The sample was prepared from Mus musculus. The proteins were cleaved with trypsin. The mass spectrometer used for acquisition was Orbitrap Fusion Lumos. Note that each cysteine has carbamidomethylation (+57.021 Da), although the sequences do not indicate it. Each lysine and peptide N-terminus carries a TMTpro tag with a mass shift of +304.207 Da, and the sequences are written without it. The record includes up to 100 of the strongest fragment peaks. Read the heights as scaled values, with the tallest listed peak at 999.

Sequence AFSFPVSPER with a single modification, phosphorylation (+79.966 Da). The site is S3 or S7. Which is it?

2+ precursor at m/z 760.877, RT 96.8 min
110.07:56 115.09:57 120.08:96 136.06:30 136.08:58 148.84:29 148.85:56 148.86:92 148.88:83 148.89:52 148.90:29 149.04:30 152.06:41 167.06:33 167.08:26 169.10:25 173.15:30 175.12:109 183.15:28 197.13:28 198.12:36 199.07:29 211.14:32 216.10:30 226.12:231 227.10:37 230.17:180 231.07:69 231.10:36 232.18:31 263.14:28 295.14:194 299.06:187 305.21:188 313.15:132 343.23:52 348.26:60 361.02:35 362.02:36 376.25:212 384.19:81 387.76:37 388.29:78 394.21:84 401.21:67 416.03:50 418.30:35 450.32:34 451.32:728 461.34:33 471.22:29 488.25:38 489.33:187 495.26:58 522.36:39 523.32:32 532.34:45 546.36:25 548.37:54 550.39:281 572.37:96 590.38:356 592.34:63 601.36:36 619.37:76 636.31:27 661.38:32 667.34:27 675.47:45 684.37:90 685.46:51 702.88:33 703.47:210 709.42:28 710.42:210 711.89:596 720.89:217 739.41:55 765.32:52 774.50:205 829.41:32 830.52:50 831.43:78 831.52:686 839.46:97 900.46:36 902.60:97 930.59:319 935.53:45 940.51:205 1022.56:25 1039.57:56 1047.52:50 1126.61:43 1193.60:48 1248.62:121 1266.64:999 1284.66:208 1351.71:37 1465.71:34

The site turns out to be S3: AFS[Phospho]FPVSPER. S3, not S7, is consistent with y4 at 488.25, y6 at 684.37 and y7 at 831.43.

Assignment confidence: high
Explained peaks: 120.08: F immonium | 175.12: y1 | 305.21: tag ion | 348.26: a1 | 376.25: b1 | 384.19: y3-NH3 | 401.21: y3 | 471.22: y4-NH3 | 488.25: y4 | 523.32: b2 | 592.34: b3-H3PO4 | 667.34: y6-NH3 | 684.37: y6 | 711.89: precursor-H3PO4^2+ | 739.41: b4-H3PO4 | 831.43: y7 | 900.46: y8-H3PO4 | 935.53: b6-H3PO4 | 1022.56: b7-H3PO4 | 1047.52: y9-H3PO4
Probably mixed in: AITIAGVPQSVTECVK, charge 3, m/z 761.11; its peaks: 451.32: y1 | 489.33: b2 | 550.39: y2 | 590.38: b3 | 703.47: b4 | 710.42: y3 | 774.50: b5 | 831.52: b6 | 839.46: y4 | 930.59: b7 | 940.51: y5 | 1039.57: y6 | 1126.61: y7 | 1351.71: y9